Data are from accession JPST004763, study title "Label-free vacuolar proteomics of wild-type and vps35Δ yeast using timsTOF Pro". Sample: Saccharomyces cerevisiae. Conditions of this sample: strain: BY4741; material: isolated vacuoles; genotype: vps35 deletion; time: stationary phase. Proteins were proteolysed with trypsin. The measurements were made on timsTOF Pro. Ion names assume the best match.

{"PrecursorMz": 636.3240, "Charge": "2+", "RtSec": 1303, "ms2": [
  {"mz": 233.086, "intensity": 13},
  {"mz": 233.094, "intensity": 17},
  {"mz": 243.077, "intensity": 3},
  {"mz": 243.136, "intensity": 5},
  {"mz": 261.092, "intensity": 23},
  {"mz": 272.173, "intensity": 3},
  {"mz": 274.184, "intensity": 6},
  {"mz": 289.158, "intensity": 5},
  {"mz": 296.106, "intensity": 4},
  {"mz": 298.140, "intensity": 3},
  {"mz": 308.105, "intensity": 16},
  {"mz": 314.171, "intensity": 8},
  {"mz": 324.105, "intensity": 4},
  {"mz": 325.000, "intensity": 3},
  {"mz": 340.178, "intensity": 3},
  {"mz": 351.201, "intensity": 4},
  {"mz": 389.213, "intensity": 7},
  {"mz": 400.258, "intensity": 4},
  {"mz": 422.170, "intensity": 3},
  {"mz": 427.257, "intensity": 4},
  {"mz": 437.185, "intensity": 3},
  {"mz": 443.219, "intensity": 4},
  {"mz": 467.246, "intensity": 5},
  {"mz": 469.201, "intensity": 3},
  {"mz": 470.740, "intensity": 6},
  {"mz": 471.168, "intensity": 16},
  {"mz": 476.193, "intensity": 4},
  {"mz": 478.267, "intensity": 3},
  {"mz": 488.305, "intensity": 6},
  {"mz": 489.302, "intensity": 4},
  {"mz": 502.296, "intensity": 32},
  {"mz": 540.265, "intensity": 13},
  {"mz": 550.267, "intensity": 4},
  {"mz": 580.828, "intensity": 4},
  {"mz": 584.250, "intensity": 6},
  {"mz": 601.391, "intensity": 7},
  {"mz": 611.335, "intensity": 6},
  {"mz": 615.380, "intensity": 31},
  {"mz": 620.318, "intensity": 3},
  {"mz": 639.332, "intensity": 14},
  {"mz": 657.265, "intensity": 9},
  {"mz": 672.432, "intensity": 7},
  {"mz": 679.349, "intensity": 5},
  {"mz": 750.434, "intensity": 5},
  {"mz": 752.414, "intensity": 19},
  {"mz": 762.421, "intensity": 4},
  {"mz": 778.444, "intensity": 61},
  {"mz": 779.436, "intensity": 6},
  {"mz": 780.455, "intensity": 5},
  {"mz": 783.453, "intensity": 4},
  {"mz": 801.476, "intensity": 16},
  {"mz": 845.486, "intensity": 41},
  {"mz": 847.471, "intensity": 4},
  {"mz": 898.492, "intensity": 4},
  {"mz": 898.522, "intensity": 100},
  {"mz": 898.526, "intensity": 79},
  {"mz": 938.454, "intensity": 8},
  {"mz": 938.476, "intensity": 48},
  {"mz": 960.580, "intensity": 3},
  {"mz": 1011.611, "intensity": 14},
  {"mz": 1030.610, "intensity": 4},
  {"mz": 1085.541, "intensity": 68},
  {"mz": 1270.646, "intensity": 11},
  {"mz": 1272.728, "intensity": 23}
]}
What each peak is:
274.184 y2
389.213 y3
502.296 y4
615.380 y5
778.444 y6
938.476 y7
1085.541 y8
657.265 b5
476.193 b4-H2O
437.185 internal-C[+57.0215]YI
471.168 internal-FC[+57.0215]Y
550.267 internal-C[+57.0215]YII
584.250 internal-FC[+57.0215]YI
Putative peptide: SVFC[+57.0215]YIIDVR [99%]
Modifications: carbamidomethylation on C4; Elemental formula: C58H90N14O16S; Share of listed intensity explained: 34%; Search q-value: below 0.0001; Organism: Saccharomyces cerevisiae; Observed mass: 1270.633 Da; Order not fixed by the main ion series: S1-V2, V9-R10
Likely interfering peptide: EMIPEALEVLK, charge 2, m/z 636.35; its peaks: b2 261.092, y4 488.305, y5 601.391, y6 672.432, y8 898.522, y9 1011.611